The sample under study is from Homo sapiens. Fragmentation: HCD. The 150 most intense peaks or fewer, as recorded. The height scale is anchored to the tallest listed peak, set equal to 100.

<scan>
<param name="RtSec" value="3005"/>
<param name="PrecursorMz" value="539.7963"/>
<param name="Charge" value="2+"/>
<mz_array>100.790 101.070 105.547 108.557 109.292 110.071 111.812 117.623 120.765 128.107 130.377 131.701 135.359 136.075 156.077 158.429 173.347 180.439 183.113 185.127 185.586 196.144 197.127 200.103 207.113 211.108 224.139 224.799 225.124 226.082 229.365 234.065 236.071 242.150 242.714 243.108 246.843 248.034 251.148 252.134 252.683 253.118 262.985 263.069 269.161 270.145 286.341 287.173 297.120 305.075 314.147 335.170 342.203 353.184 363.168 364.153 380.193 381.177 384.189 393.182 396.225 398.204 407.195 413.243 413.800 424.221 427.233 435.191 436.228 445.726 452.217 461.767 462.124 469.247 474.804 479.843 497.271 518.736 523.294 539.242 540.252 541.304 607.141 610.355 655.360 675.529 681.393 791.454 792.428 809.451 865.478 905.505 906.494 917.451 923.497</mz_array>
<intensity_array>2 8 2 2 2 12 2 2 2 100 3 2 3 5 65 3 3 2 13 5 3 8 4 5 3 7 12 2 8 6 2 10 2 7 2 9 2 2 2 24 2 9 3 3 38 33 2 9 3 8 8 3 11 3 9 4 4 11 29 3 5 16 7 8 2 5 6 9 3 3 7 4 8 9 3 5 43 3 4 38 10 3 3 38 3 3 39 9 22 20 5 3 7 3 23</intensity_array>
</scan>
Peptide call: [+42.0106]-LNQALLDLH
Assignment confidence: near certain
Modified residues: acetylation on the N-terminus; Formula: C48H79N13O15; Precursor mass error: -3.5 ppm; Matched intensity: 64%; Cleavages seen: 8 of 8; Protein match: Ferritin light chain (FTL, P02792); Protein positions: 107-115; Measured neutral mass: 1077.578 Da
Marked peaks:
- 128.107: a1
- 156.077: y1
- 497.271: y4
- 681.393: y6
- 610.355: y5
- 269.161: y2
- 270.145: b2
- 384.189: y3
- 252.134: b2-H2O
- 923.497: y8
- 792.428: b7-H2O
- 809.451: y7
- 398.204: b3
- 110.071: imm H
- 381.177: b3-NH3
- 342.203: int. LLD
- 243.108: int. NQ
- 253.118: b2-NH3
- 314.147: int. NQA
- 101.070: imm Q
- 452.217: b4-NH3
- 242.150: a2
- 906.494: b8-NH3
- 396.225: y7-H2O++
- 200.103: int. QA
- 185.127: int. AL
- 380.193: b3-H2O
- 905.505: b8-H2O
- 251.148: y2-H2O